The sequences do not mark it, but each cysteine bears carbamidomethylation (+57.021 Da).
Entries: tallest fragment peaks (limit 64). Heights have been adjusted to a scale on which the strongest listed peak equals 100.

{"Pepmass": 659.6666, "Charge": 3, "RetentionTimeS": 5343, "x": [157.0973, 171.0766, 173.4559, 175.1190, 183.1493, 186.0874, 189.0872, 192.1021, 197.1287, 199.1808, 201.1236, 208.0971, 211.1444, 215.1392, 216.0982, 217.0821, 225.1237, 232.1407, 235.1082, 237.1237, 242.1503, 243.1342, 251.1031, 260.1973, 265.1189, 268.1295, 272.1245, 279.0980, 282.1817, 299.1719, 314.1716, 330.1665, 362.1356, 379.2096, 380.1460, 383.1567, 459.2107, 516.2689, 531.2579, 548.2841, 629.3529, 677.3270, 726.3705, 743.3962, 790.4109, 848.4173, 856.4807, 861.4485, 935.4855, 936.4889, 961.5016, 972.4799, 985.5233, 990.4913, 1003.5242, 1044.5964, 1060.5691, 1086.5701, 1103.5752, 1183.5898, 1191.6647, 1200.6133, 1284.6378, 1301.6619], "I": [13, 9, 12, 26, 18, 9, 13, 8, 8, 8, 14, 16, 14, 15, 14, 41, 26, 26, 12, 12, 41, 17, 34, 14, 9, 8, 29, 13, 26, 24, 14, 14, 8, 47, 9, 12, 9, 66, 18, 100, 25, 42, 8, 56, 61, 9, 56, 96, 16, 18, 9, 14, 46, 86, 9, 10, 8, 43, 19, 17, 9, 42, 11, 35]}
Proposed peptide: LQGVDYTNTELNLHFGR - 99%
Formula: C87H133N25O28
Monoisotopic mass: 1975.9752 Da
Protein: Peptidase S8/S53 domain-containing protein (HMPREF0397_1983, D5RFJ8)
Organism: Fusobacterium nucleatum
Fragment ions: y1 (175.1190), y2 (232.1407), y3 (379.2096), y4 (516.2689), y5 (629.3529), y6 (743.3962), y7 (856.4807), y8 (985.5233), y9 (1086.5701), y10 (1200.6133), y11 (1301.6619), b2 (242.1503), b3 (299.1719), y6-17 (726.3705), y10-17 (1183.5898), y11-17 (1284.6378), b2-17 (225.1237), int(GVD) (272.1245), int(DYT-18) (362.1356), int(DYT) (380.1460)
Probably mixed in: TDIEALEPFER (2+), giving b2 (217.0821), b3 (330.1665), b4 (459.2107), y4 (548.2841), y5 (677.3270), y6 (790.4109), y7 (861.4485), y8 (990.4913), y9 (1103.5752)

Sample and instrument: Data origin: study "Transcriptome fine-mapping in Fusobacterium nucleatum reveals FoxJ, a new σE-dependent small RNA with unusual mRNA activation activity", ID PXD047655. Sample from Fusobacterium nucleatum subsp. nucleatum ATCC 23726. Recorded for this sample: strain: ATCC 23726; material: cells; genome: NZ_CP028109.1. Protease for the digest: trypsin. The measurements used Orbitrap Fusion as the mass spectrometer and HCD for fragmentation.